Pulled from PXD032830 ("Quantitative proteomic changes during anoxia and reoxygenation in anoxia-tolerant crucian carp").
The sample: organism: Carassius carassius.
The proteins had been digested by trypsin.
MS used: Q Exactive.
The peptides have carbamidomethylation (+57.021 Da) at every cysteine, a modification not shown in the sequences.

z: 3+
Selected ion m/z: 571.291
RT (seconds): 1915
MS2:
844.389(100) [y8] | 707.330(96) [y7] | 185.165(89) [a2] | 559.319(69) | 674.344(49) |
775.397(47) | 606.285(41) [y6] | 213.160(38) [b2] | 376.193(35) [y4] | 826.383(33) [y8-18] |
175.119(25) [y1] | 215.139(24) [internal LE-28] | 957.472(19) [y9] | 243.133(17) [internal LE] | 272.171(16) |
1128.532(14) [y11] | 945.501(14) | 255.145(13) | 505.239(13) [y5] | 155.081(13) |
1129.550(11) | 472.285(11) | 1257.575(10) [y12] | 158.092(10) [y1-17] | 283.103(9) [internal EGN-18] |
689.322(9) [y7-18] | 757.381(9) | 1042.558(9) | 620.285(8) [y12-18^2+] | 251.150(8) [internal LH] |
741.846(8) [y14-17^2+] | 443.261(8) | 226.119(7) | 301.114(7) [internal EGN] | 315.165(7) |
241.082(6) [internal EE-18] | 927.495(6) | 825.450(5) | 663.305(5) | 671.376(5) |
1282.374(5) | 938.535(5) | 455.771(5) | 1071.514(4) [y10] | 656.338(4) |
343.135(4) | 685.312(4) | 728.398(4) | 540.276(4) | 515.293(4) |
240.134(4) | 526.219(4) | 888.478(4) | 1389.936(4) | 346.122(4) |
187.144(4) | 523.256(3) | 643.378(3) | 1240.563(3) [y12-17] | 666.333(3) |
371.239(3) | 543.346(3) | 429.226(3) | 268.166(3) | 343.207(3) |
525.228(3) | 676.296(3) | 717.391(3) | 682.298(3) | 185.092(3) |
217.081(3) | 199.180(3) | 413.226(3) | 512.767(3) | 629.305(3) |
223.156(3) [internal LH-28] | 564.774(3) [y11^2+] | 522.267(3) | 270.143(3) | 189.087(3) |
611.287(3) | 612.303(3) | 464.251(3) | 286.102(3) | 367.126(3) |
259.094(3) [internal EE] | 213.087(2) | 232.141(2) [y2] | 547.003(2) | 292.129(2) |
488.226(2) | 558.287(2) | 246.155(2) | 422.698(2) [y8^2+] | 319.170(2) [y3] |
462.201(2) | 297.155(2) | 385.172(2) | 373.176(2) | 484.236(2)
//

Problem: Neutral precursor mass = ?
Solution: The value is 1710.851 Da, the product of (m/z − 1.00728) and 3.

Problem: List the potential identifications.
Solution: IVLEEGNLHTTEGSGR
Certainty: secure, 98%
Probable co-eluting peptide: KGEKDIPGLTDSTVPR, 3+, precursor 571.64. Ions: y2 272.17, b3 315.17, y3 371.24, b4 443.26, y4 472.29, b5 558.29, y5 559.32, y6 674.34, y7 775.40, b8 825.45, y8 888.48, b9 938.54, y9 945.50, y10 1042.56